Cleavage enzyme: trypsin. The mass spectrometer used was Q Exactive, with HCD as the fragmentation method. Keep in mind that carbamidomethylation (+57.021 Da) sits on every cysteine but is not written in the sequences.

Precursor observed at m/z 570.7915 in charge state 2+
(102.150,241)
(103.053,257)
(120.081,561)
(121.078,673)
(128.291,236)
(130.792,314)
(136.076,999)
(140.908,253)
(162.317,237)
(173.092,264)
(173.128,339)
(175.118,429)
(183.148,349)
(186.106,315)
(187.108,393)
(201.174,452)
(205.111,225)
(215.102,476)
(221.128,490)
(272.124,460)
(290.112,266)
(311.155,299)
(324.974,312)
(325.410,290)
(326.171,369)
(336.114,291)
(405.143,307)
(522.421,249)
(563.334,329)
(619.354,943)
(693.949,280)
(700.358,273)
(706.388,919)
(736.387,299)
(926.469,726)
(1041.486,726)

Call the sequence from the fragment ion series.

The neutral mass of the precursor (m/z 570.7915, 2+) is 1139.568 Da.

y series | from C-terminus | start H2O + H+ (19.018):
y1 175.118: +156.100 = R
y ion 619.354: +444.236 = an unresolved gap
y ion 706.388: +87.034 = S
y ion 926.469: +220.081 = a gap that could be G + Y
y ion 1041.486: +115.017 = D
From: last y ion; to: whole peptide (MH+); difference: 99.09 = V

b series, read from the N-terminus, beginning at a proton (1.007):
b2 215.102: +214.095 = a gap that could be D + V
b3 272.124: +57.022 = G

Between the cleavages of b 272.124 and y 706.388, by the precursor mass: 163.07 = Y

Partial sequence: VDGYS[444.236 Da]R.

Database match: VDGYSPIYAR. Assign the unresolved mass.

444.236 Da is PIYA, whose residues add up to 444.237.
The whole peptide comes to 1139.561 Da, against 1139.568 measured.

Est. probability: 99%
Fragment matches: 136.08 [imm Y], 619.35 [y5], 706.39 [y6], 926.47 [y8], 1041.49 [y9], 215.10 [b2], 272.12 [b3], 175.12 [y1], 187.11 [a2]